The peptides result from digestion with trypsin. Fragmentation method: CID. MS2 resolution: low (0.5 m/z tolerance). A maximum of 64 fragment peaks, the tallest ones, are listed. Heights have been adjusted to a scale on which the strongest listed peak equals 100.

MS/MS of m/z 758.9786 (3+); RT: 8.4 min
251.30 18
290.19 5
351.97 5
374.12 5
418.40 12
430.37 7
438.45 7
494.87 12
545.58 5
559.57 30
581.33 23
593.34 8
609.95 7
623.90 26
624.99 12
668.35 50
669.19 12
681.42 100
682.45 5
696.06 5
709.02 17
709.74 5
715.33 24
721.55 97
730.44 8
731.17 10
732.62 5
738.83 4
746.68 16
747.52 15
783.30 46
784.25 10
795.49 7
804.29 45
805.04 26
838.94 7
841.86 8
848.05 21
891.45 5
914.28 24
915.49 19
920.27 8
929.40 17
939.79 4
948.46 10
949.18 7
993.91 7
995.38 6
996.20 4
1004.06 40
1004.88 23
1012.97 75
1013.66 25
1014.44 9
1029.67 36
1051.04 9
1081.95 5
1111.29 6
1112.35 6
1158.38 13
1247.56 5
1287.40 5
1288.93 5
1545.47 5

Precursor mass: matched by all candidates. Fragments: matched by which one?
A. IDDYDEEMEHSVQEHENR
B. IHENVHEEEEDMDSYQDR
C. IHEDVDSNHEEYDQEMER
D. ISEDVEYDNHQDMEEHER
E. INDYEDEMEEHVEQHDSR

It is B, IHENVHEEEEDMDSYQDR. How many b and y ions does each candidate match? 6 for A, 28 for B, 7 for C, 2 for D and 1 for E.

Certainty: confident
Ion assignments: 251.30 = b2, 290.19 = y2, 418.40 = y3, 430.37 = b7(2+), 494.87 = b8(2+), 559.57 = b9(2+), 581.33 = y4, 593.34 = b5, 623.90 = b10(2+), 668.35 = y5, 669.19 = y5+i, 681.42 = b11(2+), 709.02 = y11(2+), 721.55 = y17(3+), 730.44 = b6, 746.68 = b12(2+), 783.30 = y6, 784.25 = y6+i, 795.49 = b13-H2O(2+), 804.29 = b13(2+), 838.94 = b14-H2O(2+), 841.86 = y13(2+), 848.05 = b14(2+), 891.45 = y14(2+), 914.28 = y7, 929.40 = b15(2+), 948.46 = y15(2+), 1004.06 = y16-H2O(2+), 1012.97 = y16(2+), 1029.67 = y8, 1051.04 = b17(2+), 1158.38 = y9, 1287.40 = y10, 1545.47 = y12